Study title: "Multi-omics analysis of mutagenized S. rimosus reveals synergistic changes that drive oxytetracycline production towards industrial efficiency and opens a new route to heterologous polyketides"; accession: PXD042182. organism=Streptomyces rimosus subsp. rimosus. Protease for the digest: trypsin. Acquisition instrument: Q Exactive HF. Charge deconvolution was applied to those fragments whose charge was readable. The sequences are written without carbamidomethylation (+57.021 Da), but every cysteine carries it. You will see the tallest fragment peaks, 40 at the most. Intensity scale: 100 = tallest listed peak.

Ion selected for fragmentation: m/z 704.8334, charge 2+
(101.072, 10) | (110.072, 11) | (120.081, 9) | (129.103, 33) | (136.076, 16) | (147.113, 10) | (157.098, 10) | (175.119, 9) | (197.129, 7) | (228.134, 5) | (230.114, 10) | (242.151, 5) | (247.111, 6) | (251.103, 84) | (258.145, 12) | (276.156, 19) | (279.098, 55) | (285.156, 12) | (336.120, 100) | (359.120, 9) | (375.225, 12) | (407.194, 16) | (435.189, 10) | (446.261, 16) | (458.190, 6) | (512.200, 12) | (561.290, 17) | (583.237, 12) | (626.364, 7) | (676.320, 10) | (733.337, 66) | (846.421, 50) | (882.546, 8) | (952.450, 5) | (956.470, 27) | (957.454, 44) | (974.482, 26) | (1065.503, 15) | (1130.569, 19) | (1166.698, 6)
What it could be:
#1 DYGVQLGDDAVEK [99%]
Modified residues: none
Chemical formula: C60H93N15O24
Calculated mass: 1407.6518 Da
Error: +0.3 ppm
Matched intensity: 76%
Source protein: Oxytetracycline polyketide synthase acyl carrier protein (SRIMR7_02405, A0ABY3YSS7)
Position in protein: 54-66
Marked peaks:
imm. Q: 101.07
y1-H2O: 129.10
imm. Y: 136.08
y1: 147.11
int(GV): 157.10
int(VQ): 228.13
int(QL): 242.15
a2: 251.10
y2-H2O: 258.15
y2: 276.16
b2: 279.10
int(GVQ): 285.16
b3: 336.12
int(GDDA): 359.12
y3: 375.23
a4: 407.19
b4: 435.19
y4: 446.26
y5: 561.29
y8: 846.42
y9-H2O: 956.47
y9-NH3: 957.45
y9: 974.48
y11: 1130.57